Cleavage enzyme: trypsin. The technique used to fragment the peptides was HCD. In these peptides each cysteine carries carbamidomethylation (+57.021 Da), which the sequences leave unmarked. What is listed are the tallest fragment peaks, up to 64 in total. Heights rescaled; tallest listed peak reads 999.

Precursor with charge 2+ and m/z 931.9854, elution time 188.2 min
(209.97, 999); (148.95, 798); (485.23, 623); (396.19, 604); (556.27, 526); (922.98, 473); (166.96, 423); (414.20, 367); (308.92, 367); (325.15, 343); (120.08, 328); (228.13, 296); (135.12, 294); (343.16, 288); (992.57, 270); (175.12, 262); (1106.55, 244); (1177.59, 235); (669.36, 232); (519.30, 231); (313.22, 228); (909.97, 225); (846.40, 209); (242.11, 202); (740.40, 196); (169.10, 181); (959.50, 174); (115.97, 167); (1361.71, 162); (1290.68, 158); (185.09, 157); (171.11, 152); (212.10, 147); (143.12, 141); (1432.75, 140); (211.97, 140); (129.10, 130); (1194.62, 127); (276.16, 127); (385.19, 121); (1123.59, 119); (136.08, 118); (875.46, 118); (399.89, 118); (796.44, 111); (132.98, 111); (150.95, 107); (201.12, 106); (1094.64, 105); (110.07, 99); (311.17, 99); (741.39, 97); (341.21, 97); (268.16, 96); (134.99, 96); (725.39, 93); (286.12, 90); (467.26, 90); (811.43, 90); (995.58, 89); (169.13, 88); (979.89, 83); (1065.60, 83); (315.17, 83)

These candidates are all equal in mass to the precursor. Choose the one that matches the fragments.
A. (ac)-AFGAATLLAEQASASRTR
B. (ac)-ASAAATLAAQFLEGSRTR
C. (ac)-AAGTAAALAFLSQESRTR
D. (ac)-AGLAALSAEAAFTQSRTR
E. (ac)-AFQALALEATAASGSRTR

C
Match counts for b and y ions: 4 for A, 8 for B, 16 for C, 4 for D and 6 for E.

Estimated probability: 0.99
Fragment annotation: 175.12 -> y1 +R | 276.16 -> y2 +T | 519.30 -> y4 +SR | 1123.59 -> y9 | 1194.62 -> y10 +A | 725.39 -> y13++ +AAL | 811.43 -> y15++ +TA | 875.46 -> y17++ +AG | 185.09 -> b2 +(ac)-AA | 242.11 -> b3 +G | 343.16 -> b4 +T | 414.20 -> b5 +A | 485.23 -> b6 +A | 556.27 -> b7 +A | 669.36 -> b8 +L | 740.40 -> b9 +A | 846.40 -> y7-NH3 | 959.50 -> y8-NH3 | 1106.55 -> y9-NH3 | 1177.59 -> y10-NH3 | 1290.68 -> y11-NH3 | 1361.71 -> y12-NH3 | 1432.75 -> y13-NH3 | 325.15 -> b4-H2O | 396.19 -> b5-H2O | 315.17 -> a4 | 922.98 -> prec-H2O++ | 201.12 -> int. LS | 120.08 -> Imm-F